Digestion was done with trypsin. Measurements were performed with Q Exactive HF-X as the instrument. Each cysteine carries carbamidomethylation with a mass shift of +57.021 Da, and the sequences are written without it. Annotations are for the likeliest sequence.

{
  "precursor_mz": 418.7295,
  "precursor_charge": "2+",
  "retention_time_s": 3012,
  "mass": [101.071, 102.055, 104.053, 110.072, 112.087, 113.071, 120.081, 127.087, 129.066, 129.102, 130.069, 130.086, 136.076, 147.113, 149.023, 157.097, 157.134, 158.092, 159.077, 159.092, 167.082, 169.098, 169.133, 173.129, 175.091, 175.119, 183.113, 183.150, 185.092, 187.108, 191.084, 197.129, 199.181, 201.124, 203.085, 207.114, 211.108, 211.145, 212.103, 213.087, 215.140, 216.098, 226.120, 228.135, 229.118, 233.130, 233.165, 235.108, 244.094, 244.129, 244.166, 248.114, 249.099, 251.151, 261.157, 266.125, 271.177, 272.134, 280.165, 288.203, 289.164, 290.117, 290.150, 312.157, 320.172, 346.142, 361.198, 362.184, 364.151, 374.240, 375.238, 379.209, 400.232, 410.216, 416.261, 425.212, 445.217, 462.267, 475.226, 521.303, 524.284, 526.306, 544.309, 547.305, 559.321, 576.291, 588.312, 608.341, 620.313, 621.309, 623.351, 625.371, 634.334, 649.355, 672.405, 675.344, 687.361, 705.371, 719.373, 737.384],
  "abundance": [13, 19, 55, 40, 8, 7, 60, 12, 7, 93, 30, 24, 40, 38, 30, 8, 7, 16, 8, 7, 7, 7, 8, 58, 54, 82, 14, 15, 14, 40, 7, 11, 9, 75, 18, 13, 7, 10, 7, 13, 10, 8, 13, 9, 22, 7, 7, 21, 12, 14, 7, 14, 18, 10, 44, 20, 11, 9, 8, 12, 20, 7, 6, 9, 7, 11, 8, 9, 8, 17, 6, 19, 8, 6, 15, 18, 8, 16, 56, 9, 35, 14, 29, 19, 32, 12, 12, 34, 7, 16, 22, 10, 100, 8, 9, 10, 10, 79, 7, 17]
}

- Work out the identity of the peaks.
  147.113 y1 +K; 261.157 y2 +N; 374.240 y3 +I; 521.303 y4 +F; 608.341 y5 +S; 737.384 y6 +E; 229.118 b2 +VE; 129.102 y1-H2O; 130.086 y1-NH3; 244.129 y2-NH3; 719.373 y6-H2O; 211.108 b2-H2O; 201.124 a2; 410.216 prec-NH3 2+; 102.055 immonium E; 120.081 immonium F

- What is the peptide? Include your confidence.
  VESFINK
Confidence: secure, 99%
Probable second peptide in the scan: MASMQLR [z=2] - 175.119 y1; 203.085 b2; 288.203 y2; 290.117 b3; 416.261 y3; 547.305 y4; 634.334 y5; 705.371 y6